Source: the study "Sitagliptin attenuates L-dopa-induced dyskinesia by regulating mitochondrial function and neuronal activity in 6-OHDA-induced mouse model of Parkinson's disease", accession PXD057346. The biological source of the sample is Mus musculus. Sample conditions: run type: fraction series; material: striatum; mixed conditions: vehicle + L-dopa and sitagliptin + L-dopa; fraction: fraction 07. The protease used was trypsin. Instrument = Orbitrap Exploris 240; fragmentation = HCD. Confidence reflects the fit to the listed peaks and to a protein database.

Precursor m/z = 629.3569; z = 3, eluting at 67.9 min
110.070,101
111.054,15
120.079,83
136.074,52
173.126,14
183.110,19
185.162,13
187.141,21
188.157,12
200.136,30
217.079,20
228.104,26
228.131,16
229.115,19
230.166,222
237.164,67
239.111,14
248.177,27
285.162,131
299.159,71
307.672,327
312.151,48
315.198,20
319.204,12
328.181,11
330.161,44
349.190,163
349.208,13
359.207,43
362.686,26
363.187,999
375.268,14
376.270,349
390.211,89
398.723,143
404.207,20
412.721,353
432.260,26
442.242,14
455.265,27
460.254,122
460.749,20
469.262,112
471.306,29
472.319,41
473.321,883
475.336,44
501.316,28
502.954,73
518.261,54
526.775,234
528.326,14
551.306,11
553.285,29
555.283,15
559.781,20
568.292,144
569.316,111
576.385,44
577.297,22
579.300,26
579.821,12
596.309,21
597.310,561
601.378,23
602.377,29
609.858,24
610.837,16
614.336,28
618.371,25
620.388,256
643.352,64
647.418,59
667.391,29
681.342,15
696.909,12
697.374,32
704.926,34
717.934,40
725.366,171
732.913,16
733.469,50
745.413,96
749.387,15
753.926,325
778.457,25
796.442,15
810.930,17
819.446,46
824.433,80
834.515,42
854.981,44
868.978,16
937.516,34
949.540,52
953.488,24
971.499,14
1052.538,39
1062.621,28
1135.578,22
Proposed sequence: [TMT6plex]-ETHQVLDTLFPK[TMT6plex]
Confidence in the match: 99%
Other possibilities: none
Theoretical neutral mass: 1885.0715 Da
Error: -12.0 ppm
Matched intensity: 69%
Bond coverage: 11 of 11
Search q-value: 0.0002
Observed mass: 1885.049 Da
Residues the ladder does not order: none
What each peak is: y1 376.270, y2 473.321, y2++ 237.164, y3 620.388, y4 733.469, y5 834.515, y6 949.540, y7 1062.621, b1 359.207, b2 460.254, b3 597.310, b3++ 299.159, b4 725.366, b4++ 363.187, b5 824.433, b5++ 412.721, b6 937.516, b6++ 469.262, b7 1052.538, b7++ 526.775, b8++ 577.297, y3-H2O 602.377, b2-H2O 442.242, b3-H2O 579.300, b5-NH3++ 404.207, b6-NH3++ 460.749, b7-NH3++ 518.261, b8-H2O 1135.578, b8-H2O++ 568.292, a2 432.260, a3 569.316, a4 697.374, a5 796.442, int QV-CO 200.136, int DT 217.079, int QV 228.131, int LD 229.115, int TH 239.111, int LDT-H2O 312.151, int VLD 328.181, int LDT 330.161, immonium H 110.070, immonium F 120.079, intact tag 230.166